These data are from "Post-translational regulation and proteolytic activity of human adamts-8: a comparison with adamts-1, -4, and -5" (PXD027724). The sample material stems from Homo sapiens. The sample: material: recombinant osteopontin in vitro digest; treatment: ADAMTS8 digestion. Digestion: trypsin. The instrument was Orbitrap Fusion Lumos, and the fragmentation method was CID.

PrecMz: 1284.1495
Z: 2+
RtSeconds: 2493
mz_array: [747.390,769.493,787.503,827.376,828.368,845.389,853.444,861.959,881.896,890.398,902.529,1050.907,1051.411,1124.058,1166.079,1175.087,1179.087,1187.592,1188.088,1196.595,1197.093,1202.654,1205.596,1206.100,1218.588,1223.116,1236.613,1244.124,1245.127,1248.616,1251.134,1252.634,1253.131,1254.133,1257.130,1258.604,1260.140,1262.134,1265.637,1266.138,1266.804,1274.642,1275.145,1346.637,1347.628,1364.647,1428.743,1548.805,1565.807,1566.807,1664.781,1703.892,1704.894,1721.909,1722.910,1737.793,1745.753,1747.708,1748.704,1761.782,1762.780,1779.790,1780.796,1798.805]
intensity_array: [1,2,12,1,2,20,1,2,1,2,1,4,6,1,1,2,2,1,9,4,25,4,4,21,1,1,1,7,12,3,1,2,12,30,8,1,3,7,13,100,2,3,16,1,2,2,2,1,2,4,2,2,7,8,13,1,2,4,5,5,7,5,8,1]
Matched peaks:
- 787.503: y7
- 902.529: y8
- 1202.654: y10
- 1428.743: y12
- 1565.807: y13
- 1721.909: y14
- 1205.596: y20 2+
- 845.389: b7
- 1364.647: b11
- 1664.781: b13
- 1779.790: b14
- 890.398: b14 2+
- 1196.595: b20 2+
- 769.493: y7-H2O
- 1703.892: y14-H2O
- 1704.894: y14-NH3
- 1197.093: y20-NH3 2+
- 827.376: b7-H2O
- 828.368: b7-NH3
- 1346.637: b11-H2O
- 1347.628: b11-NH3
- 1761.782: b14-H2O
- 1762.780: b14-NH3
- 1187.592: b20-H2O 2+
- 1188.088: b20-NH3 2+
- 1274.642: precursor-H2O 2+
- 1275.145: precursor-NH3 2+
- 1206.100: y20 2+ 13C
- 1566.807: y13 13C
- 1722.910: y14 13C
- 1780.796: b14 13C
Peptide matches: {"RFNQPSDRHPEHYDTAILLTR at M+1": "fairly high, 90%"}
Modified residues: none
Chemical formula: C112H172N36O34
Monoisotopic mass: 2565.2837 Da
Cleavages seen: 8 of 20
From protein: A disintegrin and metalloproteinase with thrombospondin motifs 8 (ADAMTS8, Q9UP79)
Location: 299-319